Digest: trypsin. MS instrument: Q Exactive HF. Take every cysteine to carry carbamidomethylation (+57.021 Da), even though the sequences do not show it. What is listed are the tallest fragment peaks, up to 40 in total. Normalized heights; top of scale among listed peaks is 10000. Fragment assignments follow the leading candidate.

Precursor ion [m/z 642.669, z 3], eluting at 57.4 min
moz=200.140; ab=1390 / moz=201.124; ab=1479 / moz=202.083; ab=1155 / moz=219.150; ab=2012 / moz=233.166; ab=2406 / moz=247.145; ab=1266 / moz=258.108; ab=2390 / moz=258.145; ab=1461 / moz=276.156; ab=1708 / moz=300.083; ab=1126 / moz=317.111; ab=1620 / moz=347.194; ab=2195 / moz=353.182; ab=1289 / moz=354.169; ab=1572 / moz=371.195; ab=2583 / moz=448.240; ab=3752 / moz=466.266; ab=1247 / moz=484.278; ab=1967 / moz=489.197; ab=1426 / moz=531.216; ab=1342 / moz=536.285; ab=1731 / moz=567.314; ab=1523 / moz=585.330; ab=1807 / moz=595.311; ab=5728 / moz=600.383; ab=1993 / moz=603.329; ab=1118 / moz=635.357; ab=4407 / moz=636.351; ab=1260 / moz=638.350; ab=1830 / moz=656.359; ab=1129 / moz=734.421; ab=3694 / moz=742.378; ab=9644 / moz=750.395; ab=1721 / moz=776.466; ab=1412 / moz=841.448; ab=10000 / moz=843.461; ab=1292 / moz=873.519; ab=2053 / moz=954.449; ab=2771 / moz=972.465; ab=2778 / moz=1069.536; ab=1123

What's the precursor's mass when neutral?
1924.985 Da [(m/z − 1.00728) × 3].

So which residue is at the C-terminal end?
Lysine, symbol K.

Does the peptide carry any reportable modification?
No reportable modification.

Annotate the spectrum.
202.083,internal-SN
219.150,internal-VF-CO
247.145,internal-VF
258.108,b2
258.145,y2-H2O
276.156,y2
317.111,internal-SND
347.194,y3
353.182,b3-H2O
354.169,b3-NH3
371.195,b3
448.240,y4
466.266,b4-H2O
484.278,b4
567.314,b5-H2O
585.330,b5
595.311,y5
638.350,b6-H2O
656.359,b6
742.378,y6
841.448,y7
954.449,b9-H2O
972.465,b9

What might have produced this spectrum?
1. QEILTASNDIVFFTAEK: 99%

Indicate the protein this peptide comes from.
Apolipophorin isoform X1 (LOC113521068, A0A6J1X726), residues 904 to 920.

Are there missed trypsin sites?
The peptide contains none.